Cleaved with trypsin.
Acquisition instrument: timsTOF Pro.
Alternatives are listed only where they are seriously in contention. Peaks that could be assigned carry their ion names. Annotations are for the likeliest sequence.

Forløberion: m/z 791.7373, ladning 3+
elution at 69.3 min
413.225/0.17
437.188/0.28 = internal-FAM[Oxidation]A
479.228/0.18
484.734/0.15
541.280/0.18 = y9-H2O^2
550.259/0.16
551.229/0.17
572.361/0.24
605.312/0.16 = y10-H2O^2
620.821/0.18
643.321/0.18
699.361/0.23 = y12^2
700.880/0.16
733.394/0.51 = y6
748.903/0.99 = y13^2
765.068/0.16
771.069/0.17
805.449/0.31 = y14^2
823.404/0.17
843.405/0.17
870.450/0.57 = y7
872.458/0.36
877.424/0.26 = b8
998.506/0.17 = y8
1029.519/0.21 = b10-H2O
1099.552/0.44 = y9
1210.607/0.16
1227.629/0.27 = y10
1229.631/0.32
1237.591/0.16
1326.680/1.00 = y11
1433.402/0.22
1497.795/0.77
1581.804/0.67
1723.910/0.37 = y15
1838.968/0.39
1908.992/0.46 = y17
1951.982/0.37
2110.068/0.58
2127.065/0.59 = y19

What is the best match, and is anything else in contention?
VFAM[Oxidation]ANNLVAVQTQHIC[Carbamidomethyl]EAIK (prob. 0.99)

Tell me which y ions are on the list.
y6, y7, y8, y9, y10, y11, y12, y13, y14, y15, y17 and y19.

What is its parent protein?
Uncharacterized protein (LOC116042790, A0A8C9WZR1, Sander lucioperca), residues 1077 to 1097.

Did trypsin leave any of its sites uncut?
No missed sites.

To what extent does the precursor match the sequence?
Error -3.4 ppm vs. calculated m/z 791.7400.